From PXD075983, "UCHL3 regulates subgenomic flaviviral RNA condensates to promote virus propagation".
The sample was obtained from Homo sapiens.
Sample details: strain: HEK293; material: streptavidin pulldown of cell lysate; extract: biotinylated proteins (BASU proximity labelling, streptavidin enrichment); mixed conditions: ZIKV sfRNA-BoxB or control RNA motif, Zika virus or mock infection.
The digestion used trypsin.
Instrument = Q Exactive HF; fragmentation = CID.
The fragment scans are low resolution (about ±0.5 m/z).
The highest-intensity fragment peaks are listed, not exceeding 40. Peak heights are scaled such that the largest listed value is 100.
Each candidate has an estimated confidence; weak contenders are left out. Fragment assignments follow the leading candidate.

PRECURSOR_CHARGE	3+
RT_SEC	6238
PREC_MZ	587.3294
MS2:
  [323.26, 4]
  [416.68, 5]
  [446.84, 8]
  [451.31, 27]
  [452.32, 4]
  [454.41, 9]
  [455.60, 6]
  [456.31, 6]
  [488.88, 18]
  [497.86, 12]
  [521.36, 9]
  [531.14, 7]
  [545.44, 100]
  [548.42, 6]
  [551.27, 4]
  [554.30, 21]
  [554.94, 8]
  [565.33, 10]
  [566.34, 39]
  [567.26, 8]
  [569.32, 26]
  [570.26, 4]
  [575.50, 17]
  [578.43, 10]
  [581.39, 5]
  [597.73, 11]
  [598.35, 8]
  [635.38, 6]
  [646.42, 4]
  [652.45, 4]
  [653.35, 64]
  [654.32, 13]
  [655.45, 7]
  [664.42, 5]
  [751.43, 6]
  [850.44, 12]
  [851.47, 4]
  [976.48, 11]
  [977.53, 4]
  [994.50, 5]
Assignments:
  451.31 y1
  566.34 y2
  653.35 y3
  551.27 b2
  664.42 b3
  751.43 b4
  850.44 b5
  454.41 b6^2
  994.50 b7
  497.86 b7^2
  554.30 b8^2
  597.73 b9^2
  548.42 y2-H2O
  635.38 y3-H2O
  446.84 y6-H2O^2
  416.68 b5-H2O^2
  976.48 b7-H2O
  488.88 b7-H2O^2
  545.44 b8-H2O^2
  452.32 y1 13C
  567.26 y2 13C
  654.32 y3 13C
  851.47 b5 13C
  977.53 b7-H2O 13C
Best hit: [+304.2071]-MDLSVGSLSDK[+304.2071]
P(correct): 99%
Elemental formula: C63[13C]14H132N14[15N]4O25S
Monoisotopic mass: 1758.9683 Da
Precursor mass error: -1.1 ppm
Matched intensity: 75%
Backbone bonds with an ion: 9 of 10
Organism: Homo sapiens
Measured neutral mass: 1758.966 Da
Stretches of unproven order: M1-D2